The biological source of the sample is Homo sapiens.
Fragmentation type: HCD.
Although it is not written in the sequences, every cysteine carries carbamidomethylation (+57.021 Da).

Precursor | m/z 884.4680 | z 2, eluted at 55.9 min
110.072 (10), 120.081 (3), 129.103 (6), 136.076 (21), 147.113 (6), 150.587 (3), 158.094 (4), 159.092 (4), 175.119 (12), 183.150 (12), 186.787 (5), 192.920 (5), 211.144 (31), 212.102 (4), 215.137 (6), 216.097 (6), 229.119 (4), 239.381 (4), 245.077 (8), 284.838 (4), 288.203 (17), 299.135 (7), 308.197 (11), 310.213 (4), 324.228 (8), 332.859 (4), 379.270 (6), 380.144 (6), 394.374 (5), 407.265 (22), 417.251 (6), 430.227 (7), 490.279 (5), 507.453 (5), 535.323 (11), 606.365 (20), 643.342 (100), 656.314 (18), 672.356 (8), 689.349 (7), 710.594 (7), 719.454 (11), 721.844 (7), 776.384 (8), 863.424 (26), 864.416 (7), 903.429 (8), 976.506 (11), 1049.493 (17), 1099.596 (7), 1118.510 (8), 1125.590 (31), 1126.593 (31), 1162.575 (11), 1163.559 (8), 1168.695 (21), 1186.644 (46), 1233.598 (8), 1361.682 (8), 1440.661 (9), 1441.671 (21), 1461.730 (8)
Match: PPLVQAIFSGDPEEIR
Posterior probability: 98%
Other possibilities: none
Mass error: +0.6 ppm | Explained intensity: 44% | Protein's organism: Homo sapiens | Precursor neutral mass: 1766.921 Da | Residues the ladder does not order: P1-L3, F8-D11, P12-E13
Marked peaks: immonium F at 120.081; y1-NH3 at 158.094; y1 at 175.119; y2 at 288.203; b3 at 308.197; int(PLV) at 310.213; a4 at 379.270; b4 at 407.265; y3 at 417.251; b5 at 535.323; b6 at 606.365; y5 at 643.342; b7 at 719.454; y9 at 1049.493; b11 at 1125.590; b11 iso1 at 1126.593; y10 at 1162.575; y11 at 1233.598; y12 at 1361.682